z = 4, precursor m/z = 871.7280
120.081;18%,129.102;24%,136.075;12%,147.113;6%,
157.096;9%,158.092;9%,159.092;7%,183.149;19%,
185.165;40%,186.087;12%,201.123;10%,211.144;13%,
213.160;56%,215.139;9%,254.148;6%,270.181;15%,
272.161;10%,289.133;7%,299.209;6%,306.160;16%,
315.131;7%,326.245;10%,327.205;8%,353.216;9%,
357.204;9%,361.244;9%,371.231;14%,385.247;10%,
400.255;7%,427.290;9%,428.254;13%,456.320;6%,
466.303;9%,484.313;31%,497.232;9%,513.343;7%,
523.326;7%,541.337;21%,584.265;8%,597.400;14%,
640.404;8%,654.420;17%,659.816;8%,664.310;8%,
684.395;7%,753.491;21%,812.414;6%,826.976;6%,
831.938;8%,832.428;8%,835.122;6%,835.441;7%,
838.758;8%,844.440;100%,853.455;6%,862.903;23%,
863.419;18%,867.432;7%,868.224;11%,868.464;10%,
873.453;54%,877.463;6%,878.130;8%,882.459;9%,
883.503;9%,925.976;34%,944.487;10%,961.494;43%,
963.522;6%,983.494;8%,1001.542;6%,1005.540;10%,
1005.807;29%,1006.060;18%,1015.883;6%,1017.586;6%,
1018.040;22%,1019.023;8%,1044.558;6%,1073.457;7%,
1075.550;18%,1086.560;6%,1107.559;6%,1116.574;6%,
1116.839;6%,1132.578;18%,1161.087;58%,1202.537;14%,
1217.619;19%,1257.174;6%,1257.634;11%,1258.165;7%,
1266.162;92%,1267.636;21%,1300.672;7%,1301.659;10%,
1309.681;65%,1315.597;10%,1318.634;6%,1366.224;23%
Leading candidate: IVITGIGVISPLGNDLASTWEAMKAGRSGIDTIK
ID confidence: secure, 99%
Molecular formula: C154H259N41O48S
Error: +0.6 ppm
Matched intensity: 63%
Cleavages seen: 21 of 33
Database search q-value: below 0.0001
Protein match: 3-oxoacyl-[acyl-carrier-protein] synthase 2 (Amuc_1327, B2UKM8)
Protein positions: 6-39
Species: Akkermansia muciniphila
Neutral mass: 3482.883 Da
Annotated peaks: y24(3+) (844.440) | y24(2+) (1266.162) | y25(2+) (1309.681) | y22(2+) (1161.087) | b2 (213.160) | y25(3+) (873.453) | y18(2+) (961.494) | a2 (185.165) | y17(2+) (925.976) | b5 (484.313) | y1-18 (129.102) | y26(2+) (1366.224) | y19(2+) (1018.040) | b8 (753.491) | internal PL-28 (183.149) | y23(2+) (1217.619) | y20(2+) (1075.550) | y21(2+) (1132.578) | b7 (654.420) | internal IGV (270.181) | internal VITG (371.231) | b6 (597.400) | internal PL (211.144) | y24-17(2+) (1257.634) | internal IS (201.123) | internal ITGI (385.247) | b3 (326.245) | internal ITG (272.161) | internal IT (215.139) | b5-18 (466.303) | y16(2+) (882.459) | y3 (361.244) | b4 (427.290) | internal GV (157.096) | y15(2+) (831.938) | internal GIGV (327.205) | immonium W (159.092) | y25-18(2+) (1300.672) | y10 (1017.586) | y1 (147.113) | a5 (456.320)

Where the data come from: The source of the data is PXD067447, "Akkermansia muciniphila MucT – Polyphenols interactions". Origin (species): Akkermansia muciniphila ATCC BAA-835. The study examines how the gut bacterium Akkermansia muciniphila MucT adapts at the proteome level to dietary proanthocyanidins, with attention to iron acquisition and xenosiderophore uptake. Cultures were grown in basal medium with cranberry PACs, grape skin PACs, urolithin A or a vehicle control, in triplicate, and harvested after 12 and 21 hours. Conditions of this sample: strain: MucT (ATCC BAA-835); material: cells; medium: basal medium; treatment: vehicle control; time: 21 h. Protein cleavage by trypsin. Instrument: Orbitrap Exploris 480; fragmentation: HCD.